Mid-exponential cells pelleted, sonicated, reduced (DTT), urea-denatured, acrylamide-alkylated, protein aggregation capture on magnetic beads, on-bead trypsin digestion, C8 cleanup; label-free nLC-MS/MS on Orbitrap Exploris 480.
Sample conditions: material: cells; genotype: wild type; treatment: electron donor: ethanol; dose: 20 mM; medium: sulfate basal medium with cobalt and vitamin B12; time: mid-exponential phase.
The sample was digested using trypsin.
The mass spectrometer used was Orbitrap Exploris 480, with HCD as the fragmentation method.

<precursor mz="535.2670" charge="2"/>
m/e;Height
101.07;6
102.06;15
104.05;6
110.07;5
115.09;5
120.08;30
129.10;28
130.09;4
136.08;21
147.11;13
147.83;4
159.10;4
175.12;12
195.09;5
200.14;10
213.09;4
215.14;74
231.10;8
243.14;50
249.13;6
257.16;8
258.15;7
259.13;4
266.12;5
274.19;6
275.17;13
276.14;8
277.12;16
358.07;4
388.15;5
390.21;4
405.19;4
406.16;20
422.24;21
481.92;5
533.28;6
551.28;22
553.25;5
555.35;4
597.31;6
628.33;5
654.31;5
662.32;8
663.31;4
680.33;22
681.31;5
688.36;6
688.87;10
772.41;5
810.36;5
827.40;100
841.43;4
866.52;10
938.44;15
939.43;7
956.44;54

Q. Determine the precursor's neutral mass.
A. Multiplying (m/z − 1.00728) by 2 gives a neutral mass of 1068.519 Da.

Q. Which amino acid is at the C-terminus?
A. It is lysine (K).

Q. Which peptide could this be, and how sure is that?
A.
#1 IEFEEFQK: 0.99

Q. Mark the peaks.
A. 101.07 [Q immonium] | 102.06 [E immonium] | 120.08 [F immonium] | 129.10 [y1-H2O] | 130.09 [y1-NH3] | 147.11 [y1] | 215.14 [a2] | 243.14 [b2] | 249.13 [internal EF-CO] | 257.16 [y2-H2O] | 258.15 [y2-NH3] | 275.17 [y2] | 276.14 [internal FQ] | 277.12 [internal EF] | 388.15 [internal EFE-H2O] | 390.21 [b3] | 406.16 [internal EFE] | 422.24 [y3] | 533.28 [y4-H2O] | 551.28 [y4] | 662.32 [y5-H2O] | 663.31 [y5-NH3] | 680.33 [y5] | 810.36 [y6-NH3] | 827.40 [y6] | 938.44 [y7-H2O] | 939.43 [y7-NH3] | 956.44 [y7]

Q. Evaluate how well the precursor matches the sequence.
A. By calculation the m/z is 535.2637, which means an error of +6.2 ppm.

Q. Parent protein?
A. Uncharacterized protein (C3Y92_15815, A0A4P6HN01, Solidesulfovibrio carbinolicus), residues 36 to 43.